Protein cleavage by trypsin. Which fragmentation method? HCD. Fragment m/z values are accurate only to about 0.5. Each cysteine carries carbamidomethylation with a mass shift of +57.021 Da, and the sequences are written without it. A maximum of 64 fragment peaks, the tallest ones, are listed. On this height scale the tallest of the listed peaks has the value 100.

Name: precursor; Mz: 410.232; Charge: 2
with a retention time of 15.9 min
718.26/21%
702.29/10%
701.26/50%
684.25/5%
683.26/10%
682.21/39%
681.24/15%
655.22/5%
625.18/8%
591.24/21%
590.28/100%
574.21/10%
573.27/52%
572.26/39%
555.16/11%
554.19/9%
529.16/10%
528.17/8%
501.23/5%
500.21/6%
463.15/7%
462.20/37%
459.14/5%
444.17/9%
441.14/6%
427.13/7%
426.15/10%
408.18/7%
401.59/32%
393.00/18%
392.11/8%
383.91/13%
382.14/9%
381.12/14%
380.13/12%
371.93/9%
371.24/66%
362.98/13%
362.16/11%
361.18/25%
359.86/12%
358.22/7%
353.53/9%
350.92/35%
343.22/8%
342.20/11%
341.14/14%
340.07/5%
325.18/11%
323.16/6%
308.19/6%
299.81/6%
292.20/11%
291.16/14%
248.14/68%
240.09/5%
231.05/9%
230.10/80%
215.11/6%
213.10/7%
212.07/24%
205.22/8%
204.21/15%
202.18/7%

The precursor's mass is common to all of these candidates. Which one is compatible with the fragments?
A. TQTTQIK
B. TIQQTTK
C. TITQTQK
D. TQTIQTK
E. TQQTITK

Chosen: E (TQQTITK).

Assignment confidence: 0.99
Interpreted peaks:
ion	m/z
y2	248.14
y3	361.18
y4	462.20
y5	590.28
y6	718.26
y6++	359.86
b2	230.10
b3	358.22
b4	459.14
b5	572.26
b2-H2O	212.07
b3-H2O	340.07
b3-NH3	341.14
b4-H2O	441.14
b5-H2O	554.19
b6-H2O	655.22
a2	202.18
y4 M+1	463.15
y5 M+1	591.24